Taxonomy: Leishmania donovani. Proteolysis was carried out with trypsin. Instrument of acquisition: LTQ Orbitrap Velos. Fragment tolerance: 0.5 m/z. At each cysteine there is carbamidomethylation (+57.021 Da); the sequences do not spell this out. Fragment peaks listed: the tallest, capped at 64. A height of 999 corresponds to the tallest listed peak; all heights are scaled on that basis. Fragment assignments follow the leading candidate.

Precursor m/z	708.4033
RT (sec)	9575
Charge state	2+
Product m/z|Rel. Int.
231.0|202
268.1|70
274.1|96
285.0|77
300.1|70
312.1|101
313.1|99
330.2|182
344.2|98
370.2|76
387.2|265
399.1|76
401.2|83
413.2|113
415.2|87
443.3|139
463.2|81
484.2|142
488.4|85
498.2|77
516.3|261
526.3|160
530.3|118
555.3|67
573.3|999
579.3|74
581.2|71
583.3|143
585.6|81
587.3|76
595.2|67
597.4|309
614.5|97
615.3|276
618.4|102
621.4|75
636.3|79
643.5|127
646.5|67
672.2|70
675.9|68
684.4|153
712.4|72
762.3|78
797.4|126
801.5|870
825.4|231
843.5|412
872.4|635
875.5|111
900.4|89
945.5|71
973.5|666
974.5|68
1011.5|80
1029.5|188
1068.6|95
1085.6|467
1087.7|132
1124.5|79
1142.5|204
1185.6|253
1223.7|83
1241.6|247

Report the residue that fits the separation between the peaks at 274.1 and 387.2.
The difference is 113.1, which corresponds to leucine or isoleucine (L/I), residue mass 113.1.

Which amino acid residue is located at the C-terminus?
Residue: arginine (R).

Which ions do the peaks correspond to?
274.1: y2 +VR
387.2: y3 +L
516.3: y4 +E
573.3: y5 +G
801.5: y7 +VE
401.2: y7(2+)
872.4: y8 +A
973.5: y9 +T
1185.6: y11 +VL
231.0: b2 +VM
330.2: b3 +V
443.3: b4 +L
615.3: b6 +TA
843.5: b8 +VE
900.4: b9 +G
1029.5: b10 +E
1142.5: b11 +L
1241.6: b12 +V
370.2: y3-17
498.2: y4-18
555.3: y5-18
684.4: y6-18
1068.6: y10-18
312.1: b3-18
526.3: b5-18
597.4: b6-18
825.4: b8-18
1011.5: b10-18
1124.5: b11-18
1223.7: b12-18
415.2: a4
587.3: a6
974.5: y9 isotope

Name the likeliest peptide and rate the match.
{"VMVLTAVEGELVR": "99%"}

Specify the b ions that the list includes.
b2, b3, b4, b6, b8, b9, b10, b11 and b12.

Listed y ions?
y2, y3, y4, y5, y7, y8, y9 and y11.